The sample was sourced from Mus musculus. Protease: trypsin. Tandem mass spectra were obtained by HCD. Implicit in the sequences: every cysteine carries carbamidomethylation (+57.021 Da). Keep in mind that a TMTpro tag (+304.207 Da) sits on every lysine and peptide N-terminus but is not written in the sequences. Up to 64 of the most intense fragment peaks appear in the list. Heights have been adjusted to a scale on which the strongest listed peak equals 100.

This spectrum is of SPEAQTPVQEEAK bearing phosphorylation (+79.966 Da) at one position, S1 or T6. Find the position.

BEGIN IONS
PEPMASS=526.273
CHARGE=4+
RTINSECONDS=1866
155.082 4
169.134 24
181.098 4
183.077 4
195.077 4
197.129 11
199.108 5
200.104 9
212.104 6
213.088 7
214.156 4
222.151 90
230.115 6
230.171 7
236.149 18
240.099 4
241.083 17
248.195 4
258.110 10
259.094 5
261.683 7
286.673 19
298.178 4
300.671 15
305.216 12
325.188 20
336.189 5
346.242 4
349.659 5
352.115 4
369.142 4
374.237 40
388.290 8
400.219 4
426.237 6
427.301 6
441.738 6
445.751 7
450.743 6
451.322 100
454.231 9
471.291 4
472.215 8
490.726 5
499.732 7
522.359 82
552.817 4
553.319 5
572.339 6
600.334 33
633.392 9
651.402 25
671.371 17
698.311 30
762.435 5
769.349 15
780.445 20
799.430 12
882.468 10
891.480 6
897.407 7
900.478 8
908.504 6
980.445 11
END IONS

Result: site S1, S[Phospho]PEAQTPVQEEAK. The site that agrees with b1 at 472.215, b3 at 698.311 and b4 at 769.349 is S1 and not T6.

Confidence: almost certain, 99%
Identified fragments: 451.322 y1; 522.359 y2; 600.334 b3-H3PO4; 698.311 b3; 651.402 y3; 169.134 int PV-CO; 780.445 y4; 325.188 int PVQ; 241.083 int EE-H2O; 671.371 b4-H3PO4; 769.349 b4; 305.216 whole tag; 799.430 b5-H3PO4; 197.129 int PV; 980.445 b6-H2O; 258.110 int QE; 200.104 int AQ; 633.392 y3-H2O; 454.231 int PVQE; 472.215 b1; 900.478 b6-H3PO4; 897.407 b5; 445.751 y5-H2O^2; 261.683 y2^2; 230.115 int QT; 426.237 int QTPV; 891.480 y5-NH3; 212.104 int QT-H2O; 908.504 y5; 762.435 y4-H2O; 553.319 y7^2 M+1; 199.108 int TP; 259.094 int EE; 298.178 int TPV; 471.291 b2-H3PO4; 240.099 int QE-H2O; 552.817 y7^2; 181.098 int TP-H2O